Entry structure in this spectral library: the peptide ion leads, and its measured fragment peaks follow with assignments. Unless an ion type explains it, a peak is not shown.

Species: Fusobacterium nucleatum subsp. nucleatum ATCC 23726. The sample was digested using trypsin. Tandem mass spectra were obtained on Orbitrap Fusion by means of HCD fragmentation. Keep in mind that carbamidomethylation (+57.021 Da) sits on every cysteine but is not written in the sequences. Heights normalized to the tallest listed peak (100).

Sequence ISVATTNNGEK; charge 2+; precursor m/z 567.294
129.102 [100%] "y1-18"
130.086 [26%] "y1-17"
147.113 [71%] "y1"
173.129 [31%] "a2"
183.113 [14%] "b2-18"
201.124 [35%] "b2"
258.146 [7%] "y2-18"
282.182 [27%] "b3-18"
333.178 [11%] "y3"
447.221 [17%] "y4"
544.238 [8%] "y5-17"
561.264 [21%] "y5"
662.313 [33%] "y6"
745.349 [6%] "y7-18"
763.360 [56%] "y7"
816.387 [16%] "y8-18"
817.377 [10%] "y8-17"
834.398 [75%] "y8"
933.466 [28%] "y9"
1020.498 [31%] "y10"
Certainty: very high

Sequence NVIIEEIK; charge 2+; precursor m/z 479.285
102.055 [3%] "immonium E"
129.102 [13%] "y1-18"
130.086 [8%] "y1-17"
147.113 [17%] "y1"
186.124 [100%] "a2"
199.181 [15%] "internal-II-28"
214.119 [21%] "b2"
215.139 [7%] "internal-IE-28"
227.176 [16%] "internal-II"
231.098 [2%] "internal-EE-28"
241.082 [3%] "internal-EE-18"
242.187 [2%] "y2-18"
243.134 [16%] "internal-IE"
259.093 [17%] "internal-EE"
260.197 [23%] "y2"
327.203 [4%] "b3"
354.167 [3%] "internal-IEE-18"
356.219 [13%] "internal-IIE"
371.229 [13%] "y3-18"
372.177 [26%] "internal-IEE"
389.240 [7%] "y3"
485.261 [20%] "internal-IIEE"
500.272 [9%] "y4-18"
518.283 [19%] "y4"
631.367 [24%] "y5"
744.451 [20%] "y6"
Certainty: very high